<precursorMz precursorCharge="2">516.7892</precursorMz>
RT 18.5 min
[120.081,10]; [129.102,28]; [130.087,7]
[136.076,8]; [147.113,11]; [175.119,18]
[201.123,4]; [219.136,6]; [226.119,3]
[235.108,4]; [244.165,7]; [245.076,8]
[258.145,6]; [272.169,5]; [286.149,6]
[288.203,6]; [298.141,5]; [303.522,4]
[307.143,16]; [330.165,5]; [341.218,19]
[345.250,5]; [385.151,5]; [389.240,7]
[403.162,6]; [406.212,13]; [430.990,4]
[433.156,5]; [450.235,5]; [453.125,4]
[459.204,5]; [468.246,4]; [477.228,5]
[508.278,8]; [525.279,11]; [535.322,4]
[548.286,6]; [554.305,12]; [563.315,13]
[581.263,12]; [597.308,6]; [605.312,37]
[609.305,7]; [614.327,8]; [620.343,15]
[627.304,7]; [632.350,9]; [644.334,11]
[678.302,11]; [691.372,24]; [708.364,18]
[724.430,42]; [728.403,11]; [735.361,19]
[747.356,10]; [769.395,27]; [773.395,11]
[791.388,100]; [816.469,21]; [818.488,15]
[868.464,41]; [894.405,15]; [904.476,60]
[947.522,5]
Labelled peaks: 147.11 -> y1, 389.24 -> y3, 605.31 -> y5, 791.39 -> y6, 904.48 -> y7, 644.33 -> b5, 129.10 -> y1-H2O, 130.09 -> y1-NH3, 258.15 -> y2-H2O, 627.30 -> b5-NH3, 868.46 -> b7-H2O, 508.28 -> precursor-NH3++, 330.17 -> SEL internal, 385.15 -> WSE-H2O internal, 403.16 -> WSE internal, 459.20 -> SELE internal
Possible sequences: {"KLWSELEK": "99%"}
Modified residues: none
Elemental formula: C48H77N11O14
Theoretical neutral mass: 1031.5651 Da
Share of listed intensity explained: 40%
Bond coverage: 5 of 7
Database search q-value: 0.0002
Observed mass: 1031.564 Da

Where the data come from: Sample origin: Chlamydomonas reinhardtii. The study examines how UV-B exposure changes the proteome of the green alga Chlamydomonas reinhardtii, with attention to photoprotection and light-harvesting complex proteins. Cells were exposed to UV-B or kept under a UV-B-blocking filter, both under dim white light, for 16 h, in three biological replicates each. The sample: material: cells, membrane-enriched pellet; treatment: control (UV-B blocked); time: 16 h; medium: High Salt Medium. Proteolytic enzyme: trypsin. Acquisition instrument: Q Exactive HF.